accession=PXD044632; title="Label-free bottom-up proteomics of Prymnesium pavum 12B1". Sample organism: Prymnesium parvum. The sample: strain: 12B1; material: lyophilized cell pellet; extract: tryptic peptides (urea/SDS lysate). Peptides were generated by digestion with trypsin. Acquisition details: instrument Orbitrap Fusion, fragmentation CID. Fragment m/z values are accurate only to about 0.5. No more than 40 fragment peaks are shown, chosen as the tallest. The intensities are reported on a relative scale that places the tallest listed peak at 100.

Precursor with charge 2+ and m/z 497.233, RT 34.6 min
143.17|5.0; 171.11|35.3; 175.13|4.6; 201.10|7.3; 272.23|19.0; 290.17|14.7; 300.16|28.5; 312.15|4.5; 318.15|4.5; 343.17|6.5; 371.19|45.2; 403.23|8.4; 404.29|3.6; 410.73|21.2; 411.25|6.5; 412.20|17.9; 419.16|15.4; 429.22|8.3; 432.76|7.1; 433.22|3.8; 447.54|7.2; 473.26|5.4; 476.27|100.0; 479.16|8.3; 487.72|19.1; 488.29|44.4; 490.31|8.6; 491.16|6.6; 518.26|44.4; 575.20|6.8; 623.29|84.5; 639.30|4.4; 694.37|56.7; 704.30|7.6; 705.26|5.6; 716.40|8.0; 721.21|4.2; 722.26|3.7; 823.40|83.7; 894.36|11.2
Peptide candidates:
1. VAEAFGEDR (99%)
Mods: none; Theoretical neutral mass: 992.4563 Da; Cleavages seen: 8 of 8; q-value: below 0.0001; Protein: J domain-containing protein (AB1Y20_019607, A0AB34JWD4); Location: 131-139; Stretches of unproven order: none
Peak labels:
| m/z | ion |
|---|---|
| 175.13 | y1 |
| 290.17 | y2 |
| 419.16 | y3 |
| 476.27 | y4 |
| 623.29 | y5 |
| 312.15 | y5^2+ |
| 694.37 | y6 |
| 823.40 | y7 |
| 412.20 | y7^2+ |
| 894.36 | y8 |
| 171.11 | b2 |
| 300.16 | b3 |
| 371.19 | b4 |
| 518.26 | b5 |
| 575.20 | b6 |
| 704.30 | b7 |
| 403.23 | y7-H2O^2+ |
| 143.17 | a2 |
| 343.17 | a4 |
| 490.31 | a5 |
| 272.23 | a3 or y2-H2O |
| 488.29 | p-H2O^2+ |